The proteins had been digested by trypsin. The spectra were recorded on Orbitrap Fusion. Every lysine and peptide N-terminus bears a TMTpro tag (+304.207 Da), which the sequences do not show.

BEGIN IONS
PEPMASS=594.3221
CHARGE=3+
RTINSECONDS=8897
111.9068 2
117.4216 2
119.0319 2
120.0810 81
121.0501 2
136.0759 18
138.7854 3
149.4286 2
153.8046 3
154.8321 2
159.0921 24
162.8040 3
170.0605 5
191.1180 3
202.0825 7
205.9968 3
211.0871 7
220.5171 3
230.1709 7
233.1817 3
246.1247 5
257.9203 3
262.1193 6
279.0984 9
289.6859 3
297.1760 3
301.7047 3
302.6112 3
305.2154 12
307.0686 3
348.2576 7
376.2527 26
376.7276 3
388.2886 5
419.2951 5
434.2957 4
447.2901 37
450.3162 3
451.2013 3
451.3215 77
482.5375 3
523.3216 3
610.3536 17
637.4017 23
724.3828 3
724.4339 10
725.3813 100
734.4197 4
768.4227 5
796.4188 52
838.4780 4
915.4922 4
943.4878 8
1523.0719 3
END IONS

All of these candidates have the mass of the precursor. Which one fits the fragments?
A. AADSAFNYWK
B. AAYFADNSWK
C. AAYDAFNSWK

Candidate C: AAYDAFNSWK.

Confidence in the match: confident
Peaks accounted for: 451.3215 y1, 637.4017 y2, 724.4339 y3, 838.4780 y4, 376.2527 b1, 447.2901 b2, 610.3536 b3, 725.3813 b4, 796.4188 b5, 943.4878 b6, 434.2957 y1-NH3, 348.2576 a1, 419.2951 a2, 768.4227 a5, 915.4922 a6, 202.0825 int(NS), 262.1193 int(FN), 279.0984 int(YD), 120.0810 immonium F, 136.0759 immonium Y, 159.0921 immonium W, 305.2154 intact tag